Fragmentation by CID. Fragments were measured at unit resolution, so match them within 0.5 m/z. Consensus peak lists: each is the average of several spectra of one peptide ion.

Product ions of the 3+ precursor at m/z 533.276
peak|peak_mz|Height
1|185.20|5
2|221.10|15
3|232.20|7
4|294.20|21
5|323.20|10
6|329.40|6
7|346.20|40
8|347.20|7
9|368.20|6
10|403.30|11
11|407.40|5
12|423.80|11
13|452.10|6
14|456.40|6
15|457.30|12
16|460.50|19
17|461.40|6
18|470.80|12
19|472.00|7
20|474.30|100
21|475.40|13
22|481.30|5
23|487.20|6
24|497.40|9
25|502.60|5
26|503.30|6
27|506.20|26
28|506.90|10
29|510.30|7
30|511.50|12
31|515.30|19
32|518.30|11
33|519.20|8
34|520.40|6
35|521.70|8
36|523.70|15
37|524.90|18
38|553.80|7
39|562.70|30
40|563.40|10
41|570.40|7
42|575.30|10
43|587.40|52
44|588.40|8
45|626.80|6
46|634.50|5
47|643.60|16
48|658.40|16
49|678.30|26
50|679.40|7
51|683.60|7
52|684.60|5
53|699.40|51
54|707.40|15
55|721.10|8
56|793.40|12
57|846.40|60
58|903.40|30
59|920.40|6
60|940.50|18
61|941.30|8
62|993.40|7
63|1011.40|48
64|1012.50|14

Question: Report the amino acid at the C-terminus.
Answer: Arginine [R].

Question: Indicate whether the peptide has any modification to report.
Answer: Nope.

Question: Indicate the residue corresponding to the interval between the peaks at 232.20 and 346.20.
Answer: Here the gap is 114.00, a match for asparagine (N) with its residue mass of 114.04.

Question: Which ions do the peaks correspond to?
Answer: 474.30 is y4 | 587.40 is y5 | 1011.40 is b9 | 346.20 is y3 | 562.70 is b10 2+ | 506.20 is b9 2+ | 678.30 is b6 | 294.20 is y5 2+ | 940.50 is b8 | 658.40 is y6 | 643.60 is y11 2+ | 707.40 is y12 2+ | 1012.50 is b9 isotope | 475.40 is y4 isotope | 793.40 is b7 | 470.80 is b8 2+ | 457.30 is y4-NH3 | 403.30 is y7 2+ | 497.40 is b9-H2O 2+ | 588.40 is y5 isotope | 679.40 is b6 isotope | 553.80 is b10-H2O 2+ | 232.20 is y2 | 626.80 is b11 2+ | 503.30 is a5 | 920.40 is y8 | 185.20 is b2

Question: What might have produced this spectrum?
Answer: IAQFAFDFALQNGR 99%

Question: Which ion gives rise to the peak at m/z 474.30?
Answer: m/z 474.30 is y4: the last 4 residues (QNGR), charge 1+.

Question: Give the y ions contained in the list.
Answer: y2, y3, y4, y5, y6, y7, y8, y11 and y12.

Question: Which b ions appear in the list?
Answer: b2, b6, b7, b8, b9, b10 and b11.